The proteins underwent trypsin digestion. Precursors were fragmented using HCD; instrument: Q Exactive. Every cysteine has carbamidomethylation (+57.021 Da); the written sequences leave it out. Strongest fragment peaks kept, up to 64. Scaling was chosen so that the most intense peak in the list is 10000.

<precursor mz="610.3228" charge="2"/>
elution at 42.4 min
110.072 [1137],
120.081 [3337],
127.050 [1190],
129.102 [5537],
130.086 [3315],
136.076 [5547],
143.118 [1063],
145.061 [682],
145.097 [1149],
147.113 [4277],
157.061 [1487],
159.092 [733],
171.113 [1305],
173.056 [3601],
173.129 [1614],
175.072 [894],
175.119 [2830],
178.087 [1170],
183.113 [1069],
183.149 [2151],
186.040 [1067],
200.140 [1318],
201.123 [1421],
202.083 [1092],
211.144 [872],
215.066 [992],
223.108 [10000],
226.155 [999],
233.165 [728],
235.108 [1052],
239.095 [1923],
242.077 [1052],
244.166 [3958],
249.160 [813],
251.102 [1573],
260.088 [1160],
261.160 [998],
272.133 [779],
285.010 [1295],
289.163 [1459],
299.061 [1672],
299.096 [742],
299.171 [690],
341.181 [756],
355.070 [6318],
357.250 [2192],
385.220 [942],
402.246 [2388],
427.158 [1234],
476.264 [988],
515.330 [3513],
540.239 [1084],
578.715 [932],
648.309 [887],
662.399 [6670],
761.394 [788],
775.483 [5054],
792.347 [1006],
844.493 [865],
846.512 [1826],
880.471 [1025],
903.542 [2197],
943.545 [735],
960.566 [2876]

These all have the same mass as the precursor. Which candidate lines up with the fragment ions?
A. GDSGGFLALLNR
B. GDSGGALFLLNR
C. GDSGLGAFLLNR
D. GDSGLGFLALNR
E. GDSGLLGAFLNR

Candidate B: GDSGGALFLLNR. Match counts for b and y ions: 9 for A, 11 for B, 9 for C, 7 for D and 7 for E.

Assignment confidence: 99%
What each peak is:
120.081 → imm. F
145.061 → a2
173.056 → b2
175.119 → y1
202.083 → int SGG
242.077 → b3-18
260.088 → b3
272.133 → y2-17
289.163 → y2
299.096 → b4-18
299.171 → int GGAL
385.220 → y3-17
402.246 → y3
427.158 → b6-18
515.330 → y4
540.239 → b7-18
662.399 → y5
775.483 → y6
846.512 → y7
903.542 → y8
943.545 → y9-17
960.566 → y9